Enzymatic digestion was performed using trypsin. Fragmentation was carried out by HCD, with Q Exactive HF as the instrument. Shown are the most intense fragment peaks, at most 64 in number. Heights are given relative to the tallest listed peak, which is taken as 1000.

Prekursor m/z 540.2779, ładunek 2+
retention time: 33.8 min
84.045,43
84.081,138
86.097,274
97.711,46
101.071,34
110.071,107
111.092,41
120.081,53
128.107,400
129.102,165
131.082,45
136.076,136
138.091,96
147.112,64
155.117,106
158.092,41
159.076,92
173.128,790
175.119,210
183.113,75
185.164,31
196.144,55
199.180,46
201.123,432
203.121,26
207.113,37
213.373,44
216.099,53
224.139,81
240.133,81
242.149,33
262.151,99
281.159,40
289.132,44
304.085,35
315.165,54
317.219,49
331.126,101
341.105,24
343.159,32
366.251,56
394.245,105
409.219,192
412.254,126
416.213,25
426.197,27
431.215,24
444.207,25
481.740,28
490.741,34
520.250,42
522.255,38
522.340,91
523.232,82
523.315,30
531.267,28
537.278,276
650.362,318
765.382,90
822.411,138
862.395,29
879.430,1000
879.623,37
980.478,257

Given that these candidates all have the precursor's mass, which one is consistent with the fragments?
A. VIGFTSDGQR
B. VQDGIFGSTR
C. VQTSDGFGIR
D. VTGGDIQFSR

Candidate D: VTGGDIQFSR. How many b and y ions match? 3 for A, 4 for B, 4 for C and 12 for D.

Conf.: confident
Peak assignments: Q-NH3 immonium = 84.045; L/I immonium = 86.097; Q immonium = 101.071; F immonium = 120.081; internal TG-CO = 131.082; y1-NH3 = 158.092; internal TG = 159.076; a2 = 173.128; y1 = 175.119; b2-H2O = 183.113; b2 = 201.123; internal TGG = 216.099; b3-H2O = 240.133; internal IQ = 242.149; y2 = 262.151; b4 = 315.165; internal TGGD = 331.126; internal GGDI = 343.159; y3 = 409.219; y8-H2O++ = 431.215; y9-H2O++ = 481.740; y9++ = 490.741; y4-NH3 = 520.250; precursor-H2O++ = 531.267; y4 = 537.278; y5 = 650.362; y6 = 765.382; y7 = 822.411; y8 = 879.430; y9 = 980.478